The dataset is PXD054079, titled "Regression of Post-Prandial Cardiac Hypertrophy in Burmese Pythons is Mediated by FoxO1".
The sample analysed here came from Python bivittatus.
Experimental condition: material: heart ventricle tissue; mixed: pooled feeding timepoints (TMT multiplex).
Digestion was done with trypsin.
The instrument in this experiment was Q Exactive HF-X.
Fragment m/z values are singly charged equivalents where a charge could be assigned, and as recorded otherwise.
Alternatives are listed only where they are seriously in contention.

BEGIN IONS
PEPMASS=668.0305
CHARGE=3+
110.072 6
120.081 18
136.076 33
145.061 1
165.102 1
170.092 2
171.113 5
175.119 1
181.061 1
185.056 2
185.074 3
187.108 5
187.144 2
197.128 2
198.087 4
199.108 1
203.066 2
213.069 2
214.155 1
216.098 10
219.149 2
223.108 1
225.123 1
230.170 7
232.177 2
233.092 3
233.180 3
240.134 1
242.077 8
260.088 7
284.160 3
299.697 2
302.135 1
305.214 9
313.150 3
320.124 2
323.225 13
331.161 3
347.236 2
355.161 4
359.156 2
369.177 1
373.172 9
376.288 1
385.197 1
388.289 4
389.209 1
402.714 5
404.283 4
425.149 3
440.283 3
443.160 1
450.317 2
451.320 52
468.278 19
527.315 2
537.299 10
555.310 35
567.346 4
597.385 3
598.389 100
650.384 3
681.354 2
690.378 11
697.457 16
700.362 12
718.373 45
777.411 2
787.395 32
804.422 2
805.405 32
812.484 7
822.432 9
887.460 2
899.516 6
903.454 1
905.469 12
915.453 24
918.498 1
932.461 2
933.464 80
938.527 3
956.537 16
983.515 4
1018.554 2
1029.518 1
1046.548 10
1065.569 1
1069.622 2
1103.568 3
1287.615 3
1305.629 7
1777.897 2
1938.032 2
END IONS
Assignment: [TMTpro]-YSYSQIGSDVFK[TMTpro]
Posterior probability: 0.99
Mods: a TMTpro tag on the N-terminus and a TMTpro tag on K12 | Molecular formula: C80[13C]14H142N16[15N]4O27 | Precursor error: -0.4 ppm | Intensity explained: 83% | Bonds covered: 11 of 11 | Protein: Reticulon (RTN4, A0A9F3VZH3) | Organism: Python bivittatus | Precursor neutral mass: 2001.070 Da | Order not shown by the fragments: none
Fragment annotation:
- 451.320: y1
- 598.389: y2
- 299.697: y2++
- 697.457: y3
- 812.484: y4
- 899.516: y5
- 956.537: y6
- 1069.622: y7
- 468.278: b1
- 555.310: b2
- 718.373: b3
- 805.405: b4
- 933.464: b5
- 1046.548: b6
- 1103.568: b7
- 1305.629: b9
- 938.527: y6-H2O
- 537.299: b2-H2O
- 700.362: b3-H2O
- 787.395: b4-H2O
- 915.453: b5-H2O
- 1029.518: b6-NH3
- 1287.615: b9-H2O
- 440.283: a1
- 527.315: a2
- 690.378: a3
- 777.411: a4
- 905.469: a5
- 1018.554: a6
- 145.061: internal GS
- 171.113: internal IG
- 185.056: internal SD-H2O
- 198.087: internal SQ-H2O
- 203.066: internal SD
- 216.098: internal SQ
- 242.077: internal GSD-H2O
- 260.088: internal GSD
- 302.135: internal SDV
- 359.156: internal GSDV
- 373.172: internal IGSD
- 120.081: imm F
- 136.076: imm Y
- 305.214: cleaved tag